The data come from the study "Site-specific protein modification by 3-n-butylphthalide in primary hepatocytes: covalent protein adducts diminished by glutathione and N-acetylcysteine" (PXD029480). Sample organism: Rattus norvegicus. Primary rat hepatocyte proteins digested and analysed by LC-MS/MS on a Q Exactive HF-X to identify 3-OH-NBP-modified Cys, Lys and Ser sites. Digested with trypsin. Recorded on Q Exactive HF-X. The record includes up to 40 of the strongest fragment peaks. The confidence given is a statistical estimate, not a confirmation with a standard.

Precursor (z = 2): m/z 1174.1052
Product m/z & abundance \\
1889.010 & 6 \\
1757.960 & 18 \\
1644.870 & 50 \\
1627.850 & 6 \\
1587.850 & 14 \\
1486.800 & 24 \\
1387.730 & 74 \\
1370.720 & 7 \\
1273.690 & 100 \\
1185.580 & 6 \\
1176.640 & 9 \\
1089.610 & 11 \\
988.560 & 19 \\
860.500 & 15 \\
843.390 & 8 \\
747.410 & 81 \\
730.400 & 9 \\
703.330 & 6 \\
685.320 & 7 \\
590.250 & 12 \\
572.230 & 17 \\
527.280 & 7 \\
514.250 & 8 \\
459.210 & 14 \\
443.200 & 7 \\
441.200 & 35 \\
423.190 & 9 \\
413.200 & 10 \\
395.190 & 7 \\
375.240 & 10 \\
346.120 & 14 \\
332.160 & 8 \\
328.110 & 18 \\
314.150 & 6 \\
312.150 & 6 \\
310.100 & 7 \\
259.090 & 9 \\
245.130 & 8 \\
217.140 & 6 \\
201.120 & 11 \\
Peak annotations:
int. LM	245.130
b2	259.090
b3-H2O	328.110
b3	346.120
y3	375.240
b4-H2O	441.200
b4	459.210
int. PSTGAL	527.280
b5	590.250
b6-H2O	685.320
b6	703.330
y6	747.410
b8-H2O	843.390
y7	860.500
y9	988.560
y10	1089.610
y11	1176.640
y12	1273.690
y13-NH3	1370.720
y13	1387.730
y14	1486.800
y15	1587.850
y16-NH3	1627.850
y16	1644.870
y17	1757.960
y18	1889.010
Assignment: EESLMLGTVNPSTGALPFQSLR, 99%
Modifications: none
Molecular formula: C102H167N27O34S
Monoisotopic mass: 2346.1889 Da
Mass error: +2.9 ppm
Intensity explained: 83%
Cleavages seen: 15 of 21
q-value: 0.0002
Observed mass: 2346.196 Da